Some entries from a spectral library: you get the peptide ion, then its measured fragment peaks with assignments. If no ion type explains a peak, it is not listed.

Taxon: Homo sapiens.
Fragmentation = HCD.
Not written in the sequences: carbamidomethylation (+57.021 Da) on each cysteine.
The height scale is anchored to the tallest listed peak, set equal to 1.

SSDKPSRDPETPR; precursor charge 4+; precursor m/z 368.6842
1. 147.077 | 0.09 a2
2. 157.061 | 0.02 b2-H2O
3. 175.072 | 0.08 b2
4. 175.119 | 0.16 y1
5. 255.145 | 0.03 y2-NH3
6. 272.172 | 0.31 y2
7. 291.154 | 0.02 y5-H2O 2+
8. 300.161 | 0.07 y5 2+
9. 373.220 | 0.15 y3
10. 394.881 | 0.03 y10 3+
11. 437.207 | 0.04 b8 2+
12. 456.222 | 0.41 int(PSRD)
13. 462.233 | 0.10 y12 3+
14. 479.242 | 0.11 y8 2+
15. 518.762 | 0.12 y9-H2O 2+
16. 519.260 | 0.14 y9-NH3 2+
17. 527.768 | 1.00 y9 2+
18. 550.256 | 0.03 b10 2+
19. 581.305 | 0.08 y5-H2O
20. 591.812 | 0.04 y10 2+
21. 599.315 | 0.35 y5
22. 682.318 | 0.13 int(PSRDPE)
Reliability: 0.99

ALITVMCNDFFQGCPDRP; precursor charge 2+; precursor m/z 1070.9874
1. 120.081 | 0.19 Imm-F
2. 157.134 | 0.24 a2
3. 173.129 | 0.13 int(TV-CO)
4. 185.129 | 0.58 b2
5. 197.129 | 0.17 int(IT-H2O)
6. 201.124 | 0.14 int(TV)
7. 215.139 | 0.21 int(IT)
8. 272.173 | 0.40 y2
9. 298.213 | 0.29 b3
10. 369.188 | 0.14 y3-H2O
11. 381.250 | 0.84 b4-H2O
12. 399.261 | 0.34 b4
13. 480.318 | 0.37 b5-H2O
14. 484.252 | 0.98 y4
15. 644.281 | 0.25 y5
16. 701.305 | 0.89 y6
17. 748.298 | 0.52 y12-NH3 2+
18. 812.332 | 0.14 y7-NH3
19. 829.363 | 0.43 y7
20. 976.430 | 0.45 y8
21. 1061.981 | 0.25 precursor-H2O 2+
22. 1062.488 | 0.36 precursor-H2O 2+ 13C
23. 1123.499 | 0.48 y9
24. 1238.527 | 0.24 y10
25. 1352.569 | 0.45 y11
26. 1495.570 | 0.14 y12-NH3
27. 1512.600 | 0.86 y12
28. 1626.602 | 0.15 y13-NH3
29. 1643.643 | 1.00 y13
30. 1742.712 | 0.24 y14
31. 1843.747 | 0.18 y15
Reliability: 0.99